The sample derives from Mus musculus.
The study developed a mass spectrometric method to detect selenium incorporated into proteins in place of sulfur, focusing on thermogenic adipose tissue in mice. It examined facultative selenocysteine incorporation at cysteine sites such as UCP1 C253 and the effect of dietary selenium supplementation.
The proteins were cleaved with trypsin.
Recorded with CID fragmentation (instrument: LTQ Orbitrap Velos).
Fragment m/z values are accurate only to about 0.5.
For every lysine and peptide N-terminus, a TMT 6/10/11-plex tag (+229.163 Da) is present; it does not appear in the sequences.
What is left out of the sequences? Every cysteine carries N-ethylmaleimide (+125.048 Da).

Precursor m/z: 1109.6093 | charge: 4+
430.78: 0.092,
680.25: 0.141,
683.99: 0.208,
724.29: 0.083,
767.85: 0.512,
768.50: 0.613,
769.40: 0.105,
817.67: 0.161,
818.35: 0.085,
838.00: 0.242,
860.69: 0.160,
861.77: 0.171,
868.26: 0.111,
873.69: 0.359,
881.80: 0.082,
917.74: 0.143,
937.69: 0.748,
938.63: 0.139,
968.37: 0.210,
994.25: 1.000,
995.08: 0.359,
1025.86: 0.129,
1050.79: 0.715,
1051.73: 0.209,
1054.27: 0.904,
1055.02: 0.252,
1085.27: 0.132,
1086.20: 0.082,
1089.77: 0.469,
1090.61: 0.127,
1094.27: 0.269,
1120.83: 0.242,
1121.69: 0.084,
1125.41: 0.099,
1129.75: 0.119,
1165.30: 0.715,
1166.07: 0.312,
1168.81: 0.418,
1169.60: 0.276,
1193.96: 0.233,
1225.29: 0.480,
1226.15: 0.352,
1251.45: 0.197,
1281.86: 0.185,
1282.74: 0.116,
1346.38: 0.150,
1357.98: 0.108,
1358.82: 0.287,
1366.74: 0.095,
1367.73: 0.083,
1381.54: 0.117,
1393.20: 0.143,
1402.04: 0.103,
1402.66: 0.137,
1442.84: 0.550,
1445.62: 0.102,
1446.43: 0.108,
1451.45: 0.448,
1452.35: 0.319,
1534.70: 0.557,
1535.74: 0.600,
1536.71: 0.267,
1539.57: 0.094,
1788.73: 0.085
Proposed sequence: TKGDTPASAASTGAAQIISAAGDTLSVPAPAVQHEDTIK, 99%
Modified residues: only the fixed ones; Explained intensity: 67%; Backbone bonds with an ion: 16 of 38; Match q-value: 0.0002; Protein match: MICOS complex subunit Mic60 (Immt, Q8CAQ8); Location: 131-169
Fragment annotation: b4++ 430.78; b10++ 680.25; y10++ 683.99; y12++ 767.85; b14++ 838.00; b4 860.69; b15++ 873.69; y15++ 917.74; b16++ 937.69; y16++ 968.37; b17++ 994.25; b18++ 1050.79; y18++ 1054.27; b19-H2O++ 1085.27; y19++ 1089.77; b19++ 1094.27; b20-H2O++ or y33-H2O+++ 1120.83; y20++ 1125.41; b7 or b20++ 1129.75; b21++ 1165.30; y21++ 1168.81; b22++ 1193.96; y22++ 1225.29; b23++ 1251.45; y23++ 1281.86; b10 1358.82; y10 1366.74; y10 isotope 1367.73; y25++ 1381.54; b26++ 1402.04; y27++ or b11 1445.62; b27++ 1451.45; y12 1534.70; b29++ 1535.74; y29++ 1539.57; y35++ 1788.73